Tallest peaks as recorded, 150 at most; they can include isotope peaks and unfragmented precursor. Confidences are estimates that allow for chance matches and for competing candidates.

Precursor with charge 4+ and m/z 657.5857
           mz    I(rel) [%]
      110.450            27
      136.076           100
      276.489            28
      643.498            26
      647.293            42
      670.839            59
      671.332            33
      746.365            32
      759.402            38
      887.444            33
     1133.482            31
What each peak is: 136.08 imm(Y) | 647.29 b5 | 670.84 y11(2+) | 746.37 b6 | 759.40 y6 | 887.44 y7
Likeliest peptide: M[Oxidation]KGWQVPAYPLPENLQDDIIQR (prob. 60%); alternatively other (prob. 40%)
Measured neutral mass: 2626.314 Da

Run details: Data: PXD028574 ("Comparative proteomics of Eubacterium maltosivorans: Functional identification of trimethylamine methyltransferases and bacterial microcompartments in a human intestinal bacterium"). The sample material stems from Eubacterium maltosivorans. Conditions of this sample: material: cells; medium: basal medium with 2.5 g/L peptone and 2.5 g/L yeast extract; time: late exponential phase. Protease: trypsin. Run on Orbitrap Exploris 480, fragmented with HCD.